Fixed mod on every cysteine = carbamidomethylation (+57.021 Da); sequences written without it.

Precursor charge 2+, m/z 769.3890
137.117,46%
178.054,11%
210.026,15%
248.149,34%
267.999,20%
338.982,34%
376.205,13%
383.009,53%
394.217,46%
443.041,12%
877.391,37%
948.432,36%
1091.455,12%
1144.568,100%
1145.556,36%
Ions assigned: 877.391 y8 | 948.432 y9 | 1144.568 y11 | 394.217 b3 | 248.149 b2-H2O | 376.205 b3-H2O
Assignment: EK[Label:13C(6)15N(2)]QPVAGSEGAQYR[Label:13C(6)15N(4)], 0.60

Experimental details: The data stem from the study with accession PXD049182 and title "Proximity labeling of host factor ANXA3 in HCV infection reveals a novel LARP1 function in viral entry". Sample details: organism: Homo sapiens; hepatitis C virus; strain: Huh7.5; material: cell lysate streptavidin pull-down; extract: biotinylated proteins, streptavidin enrichment, in-gel trypsin digest. Enzyme: trypsin. MS2 spectra: HCD, acquired on Q Exactive.